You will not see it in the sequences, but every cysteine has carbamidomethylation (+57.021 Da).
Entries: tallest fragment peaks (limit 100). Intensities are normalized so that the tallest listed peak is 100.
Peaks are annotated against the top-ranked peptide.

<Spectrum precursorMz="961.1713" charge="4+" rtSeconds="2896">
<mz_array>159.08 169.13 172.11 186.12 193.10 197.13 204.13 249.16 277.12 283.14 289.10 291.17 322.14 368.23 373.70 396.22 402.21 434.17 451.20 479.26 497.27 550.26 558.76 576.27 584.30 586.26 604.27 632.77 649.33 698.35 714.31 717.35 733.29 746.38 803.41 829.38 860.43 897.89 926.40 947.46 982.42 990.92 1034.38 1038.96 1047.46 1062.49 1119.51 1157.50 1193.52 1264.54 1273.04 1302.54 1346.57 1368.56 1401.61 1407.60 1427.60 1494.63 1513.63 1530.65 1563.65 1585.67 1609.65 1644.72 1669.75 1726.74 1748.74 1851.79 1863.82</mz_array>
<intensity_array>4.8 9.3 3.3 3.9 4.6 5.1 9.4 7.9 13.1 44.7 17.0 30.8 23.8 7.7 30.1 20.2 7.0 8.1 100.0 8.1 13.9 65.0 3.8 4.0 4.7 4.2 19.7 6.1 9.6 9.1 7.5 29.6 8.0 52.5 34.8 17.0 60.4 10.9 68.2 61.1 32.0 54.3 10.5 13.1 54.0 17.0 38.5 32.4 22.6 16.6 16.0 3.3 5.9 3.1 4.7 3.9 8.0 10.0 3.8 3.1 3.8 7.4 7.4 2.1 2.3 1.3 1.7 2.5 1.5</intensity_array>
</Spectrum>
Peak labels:
- 204.13: y2
- 291.17: y3
- 451.20: y4
- 550.26: y5
- 649.33: y6
- 746.38: y7
- 373.70: y7(2+)
- 803.41: y8
- 402.21: y8(2+)
- 860.43: y9
- 947.46: y10
- 1062.49: y11
- 1119.51: y12
- 1407.60: y14
- 1494.63: y15
- 1609.65: y16
- 897.89: y18(2+)
- 1851.79: y19
- 926.40: y19(2+)
- 990.92: y20(2+)
- 1047.46: y21(2+)
- 1157.50: y23(2+)
- 1273.04: y25(2+)
- 1346.57: y26(2+)
- 159.08: b2
- 322.14: b3
- 604.27: b6
- 717.35: b7
- 1585.67: b15
- 1748.74: b16
- 186.12: y2-H2O
- 434.17: y4-NH3
- 982.42: y20-NH3(2+)
- 1038.96: y21-NH3(2+)
- 586.26: b6-H2O
- 576.27: a6
- 169.13: int. PV-CO
- 197.13: int. PV
- 283.14: int. PGQ
- 289.10: int. CQ
- 396.22: int. PGQI
- 497.27: int. PGQIT
- 584.30: int. PGQITS
Match: SAYPGQITSNMFCAGYLEGGKDSCQGDSGGPVVCSGK - 0.99
PTMs: only the fixed ones
Elemental formula: C159H245N45O58S4
Calculated monoisotopic mass: 3840.6488 Da
Explained intensity: 85%
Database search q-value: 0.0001
From protein: Serine protease 1 (PRSS1, P00760)
Protein positions: 173-209
Species: Bos taurus
Observed mass: 3840.656 Da
Residues whose order the peaks leave open: S1-A2, P4-Q6, T8-M11, C13-A14, G20-K21, C24-Q25, G36-K37

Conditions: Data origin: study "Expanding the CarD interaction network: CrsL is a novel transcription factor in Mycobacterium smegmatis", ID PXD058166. Species sampled: Mycolicibacterium smegmatis. Conditions of this sample: material: cells; genotype: ApeB-FLAG; treatment: anhydrotetracycline induction; dose: 10 ng/mL anhydrotetracycline; time: stationary phase (24 h); medium: Middlebrook 7H9 with 0.2% glycerol and 0.05% Tween 80; extract: anti-FLAG immunoprecipitation eluate. Protease used: trypsin. Instrument: Orbitrap Fusion Lumos (fragmentation by HCD).